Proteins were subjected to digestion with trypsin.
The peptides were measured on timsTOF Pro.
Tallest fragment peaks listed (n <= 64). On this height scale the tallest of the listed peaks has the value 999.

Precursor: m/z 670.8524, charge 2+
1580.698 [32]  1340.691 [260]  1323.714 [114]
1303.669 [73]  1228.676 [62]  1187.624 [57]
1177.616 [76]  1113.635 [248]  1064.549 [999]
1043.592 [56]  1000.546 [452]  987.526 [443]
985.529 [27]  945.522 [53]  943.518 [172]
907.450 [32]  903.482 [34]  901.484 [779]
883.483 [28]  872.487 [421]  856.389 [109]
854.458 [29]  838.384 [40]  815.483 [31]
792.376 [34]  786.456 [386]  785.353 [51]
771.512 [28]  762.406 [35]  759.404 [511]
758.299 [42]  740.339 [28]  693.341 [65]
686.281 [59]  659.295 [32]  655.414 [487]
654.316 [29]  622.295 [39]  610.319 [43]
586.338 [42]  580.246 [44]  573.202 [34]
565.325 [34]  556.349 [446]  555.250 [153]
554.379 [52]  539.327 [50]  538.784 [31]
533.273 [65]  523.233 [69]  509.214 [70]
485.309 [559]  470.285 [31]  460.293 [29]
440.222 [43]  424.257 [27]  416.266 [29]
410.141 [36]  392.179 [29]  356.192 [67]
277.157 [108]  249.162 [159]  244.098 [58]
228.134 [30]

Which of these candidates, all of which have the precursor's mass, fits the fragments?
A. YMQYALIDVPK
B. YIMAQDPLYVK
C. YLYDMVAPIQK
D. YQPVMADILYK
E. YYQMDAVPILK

Option C. b and y ions that find a matching peak: 1 for A, 3 for B, 13 for C, 1 for D and 1 for E.

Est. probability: 99%
Fragment matches: 485.309 y4 | 556.349 y5 | 655.414 y6 | 786.456 y7 | 901.484 y8 | 1064.549 y9 | 1177.616 y10 | 277.157 b2 | 440.222 b3 | 555.250 b4 | 686.281 b5 | 785.353 b6 | 856.389 b7 | 539.327 y5-NH3 | 883.483 y8-H2O | 838.384 b7-H2O | 249.162 a2 | 1340.691 precursor | 410.141 internal-YDM